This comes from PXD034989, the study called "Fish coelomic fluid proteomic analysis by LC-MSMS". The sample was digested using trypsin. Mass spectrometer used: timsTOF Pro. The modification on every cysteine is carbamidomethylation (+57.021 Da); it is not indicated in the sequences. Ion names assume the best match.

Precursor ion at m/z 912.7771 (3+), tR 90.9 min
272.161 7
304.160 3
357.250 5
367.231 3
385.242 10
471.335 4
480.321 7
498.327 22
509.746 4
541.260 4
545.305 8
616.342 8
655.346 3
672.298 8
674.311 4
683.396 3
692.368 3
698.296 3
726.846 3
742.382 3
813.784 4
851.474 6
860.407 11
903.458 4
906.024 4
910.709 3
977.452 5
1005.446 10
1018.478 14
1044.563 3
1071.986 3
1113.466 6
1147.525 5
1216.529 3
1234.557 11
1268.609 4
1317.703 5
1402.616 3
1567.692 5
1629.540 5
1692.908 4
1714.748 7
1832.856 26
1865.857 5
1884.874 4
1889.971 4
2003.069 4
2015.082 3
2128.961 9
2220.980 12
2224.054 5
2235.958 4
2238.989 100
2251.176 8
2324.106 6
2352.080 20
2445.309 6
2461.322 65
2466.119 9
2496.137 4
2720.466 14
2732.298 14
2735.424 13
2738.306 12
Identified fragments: 272.161 b3; 304.160 y2; 357.250 a4; 367.231 b4-H2O; 385.242 b4; 480.321 b5-H2O; 498.327 b5; 509.746 y9++; 545.305 y4; 616.342 y5; 672.298 internal-PQEGIM(+15.99); 860.407 y7; 1018.478 y9; 1147.525 y10; 1216.529 y11-H2O; 1234.557 y11; 1268.609 y22++; 1402.616 y12-H2O; 1567.692 y13; 1714.748 y14; 1884.874 y16; 2220.980 y19-H2O; 2238.989 y19; 2352.080 y20
Top hit: SIALLPQEGIM(+15.99)FWSETGDEAQIER
Chance of being right: 99%
Chemical formula: C120H186N30O41S; Mass error: -0.6 ppm; Backbone bonds with an ion: 14 of 23